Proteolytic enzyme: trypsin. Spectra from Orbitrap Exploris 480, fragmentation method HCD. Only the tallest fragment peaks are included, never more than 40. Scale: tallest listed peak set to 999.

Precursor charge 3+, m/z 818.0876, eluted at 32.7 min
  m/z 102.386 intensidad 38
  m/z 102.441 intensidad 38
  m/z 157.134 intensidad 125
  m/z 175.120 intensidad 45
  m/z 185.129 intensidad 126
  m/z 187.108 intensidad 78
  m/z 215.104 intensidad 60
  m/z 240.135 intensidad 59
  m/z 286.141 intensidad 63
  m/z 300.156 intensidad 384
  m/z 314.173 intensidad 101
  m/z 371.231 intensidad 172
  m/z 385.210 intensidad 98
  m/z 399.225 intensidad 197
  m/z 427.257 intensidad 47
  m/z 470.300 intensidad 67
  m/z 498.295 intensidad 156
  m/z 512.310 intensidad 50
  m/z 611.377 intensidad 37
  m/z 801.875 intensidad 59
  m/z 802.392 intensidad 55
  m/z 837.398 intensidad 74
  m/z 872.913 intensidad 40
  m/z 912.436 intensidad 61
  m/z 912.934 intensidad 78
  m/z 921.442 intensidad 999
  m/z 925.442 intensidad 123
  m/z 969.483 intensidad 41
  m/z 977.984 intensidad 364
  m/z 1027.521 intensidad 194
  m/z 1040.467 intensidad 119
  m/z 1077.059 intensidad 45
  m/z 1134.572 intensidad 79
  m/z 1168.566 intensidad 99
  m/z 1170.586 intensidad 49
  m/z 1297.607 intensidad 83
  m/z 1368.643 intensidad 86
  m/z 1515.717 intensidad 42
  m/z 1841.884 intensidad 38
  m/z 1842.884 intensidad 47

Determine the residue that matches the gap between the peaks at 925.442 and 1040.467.
Gap of 115.025 observed, consistent with residue mass 115.027 for aspartate (D).

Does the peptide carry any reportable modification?
No modifications to list.

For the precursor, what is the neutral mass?
2451.241 Da, calculated as (m/z − 1.00728) × 3.

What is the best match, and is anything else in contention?
LADVVLPAASFAEKDGTFTNTER
Match confidence: secure, 99%

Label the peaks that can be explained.
y1 at 175.12; y8 at 925.44; y9 at 1040.47; y10 at 1168.57; y11 at 1297.61; y12 at 1368.64; y13 at 1515.72; y14++ at 801.88; y15++ at 837.40; y16++ at 872.91; y17 at 1841.88; y17++ at 921.44; y18++ at 977.98; y19++ at 1027.52; y20++ at 1077.06; y21++ at 1134.57; b2 at 185.13; b3 at 300.16; b4 at 399.23; b5 at 498.30; b6 at 611.38; y17-H2O++ at 912.44; y17-NH3++ at 912.93; a2 at 157.13; a4 at 371.23; a5 at 470.30; internal-DV-CO at 187.11; internal-DV at 215.10; internal-PAA at 240.14; internal-ADV at 286.14; internal-DVV at 314.17; internal-ADVV at 385.21; internal-DVVL at 427.26; y17 M+1 at 1842.88

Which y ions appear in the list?
y1, y8, y9, y10, y11, y12, y13, y14, y15, y16, y17, y18, y19, y20 and y21.

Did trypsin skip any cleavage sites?
Cleavage did not occur after K14; the total is 1.

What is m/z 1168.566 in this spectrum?
The peak at m/z 1168.566 is the ion y10, which here means the last 10 residues (KDGTFTNTER), charge 1+.

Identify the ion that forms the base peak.
Ion: y17++. m/z: 921.442. Corresponds to the last 17 residues (PAASFAEKDGTFTNTER), charge 2+.